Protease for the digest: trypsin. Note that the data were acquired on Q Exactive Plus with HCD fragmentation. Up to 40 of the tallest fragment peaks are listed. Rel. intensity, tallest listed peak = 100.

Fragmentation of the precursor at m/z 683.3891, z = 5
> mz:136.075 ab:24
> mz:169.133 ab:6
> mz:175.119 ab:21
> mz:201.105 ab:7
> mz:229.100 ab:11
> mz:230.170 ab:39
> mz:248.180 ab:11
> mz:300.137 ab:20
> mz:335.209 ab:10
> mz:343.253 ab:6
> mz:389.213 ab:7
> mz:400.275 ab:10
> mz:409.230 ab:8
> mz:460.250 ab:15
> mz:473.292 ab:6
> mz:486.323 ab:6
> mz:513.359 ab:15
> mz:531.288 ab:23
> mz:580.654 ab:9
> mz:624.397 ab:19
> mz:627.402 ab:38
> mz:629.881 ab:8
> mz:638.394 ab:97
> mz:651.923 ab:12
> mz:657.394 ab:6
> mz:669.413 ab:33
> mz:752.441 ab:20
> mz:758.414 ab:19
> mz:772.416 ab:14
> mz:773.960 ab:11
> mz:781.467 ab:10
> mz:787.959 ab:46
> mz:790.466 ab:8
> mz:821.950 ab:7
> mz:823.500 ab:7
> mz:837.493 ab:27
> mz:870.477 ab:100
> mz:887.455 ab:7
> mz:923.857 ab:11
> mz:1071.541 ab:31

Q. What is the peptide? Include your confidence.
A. (tmt)-IGINYQK(tmt)PMAVPVK(tmt)DPSEGGLAAVDR
Assignment confidence: 99%

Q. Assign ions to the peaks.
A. 136.08: immonium Y, 175.12: y1, 201.11: internal PM-CO, 229.10: internal PM, 230.17: whole tag, 300.14: internal PMA, 343.25: b1, 389.21: y3, 400.28: b2, 460.25: y4, 473.29: internal K(tmt)D, 486.32: internal QK(tmt), 513.36: b3, 531.29: y5, 580.65: y15+++, 627.40: b4, 629.88: b7-NH3++, 638.39: b7++, 657.39: internal K(tmt)PMA, 669.41: internal PVK(tmt)D, 752.44: b9++, 758.41: y8, 772.42: y13++, 781.47: b15+++, 787.96: b10++, 790.47: b5, 821.95: y14++, 837.49: b11++, 870.48: y15++, 887.46: y9, 923.86: b20+++, 1071.54: y11

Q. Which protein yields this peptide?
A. Tubulin alpha chain (CTHT_0073290, G0SHT4, Chaetomium thermophilum), residues 354 to 379.

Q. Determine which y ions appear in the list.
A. y1, y3, y4, y5, y8, y9, y11, y13, y14 and y15.

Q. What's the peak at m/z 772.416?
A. What appears at m/z 772.416 is y13++, namely the last 13 residues (KDPSEGGLAAVDR), charge 2+.

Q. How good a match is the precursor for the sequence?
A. m/z (calc) = 683.3904; error = -1.9 ppm.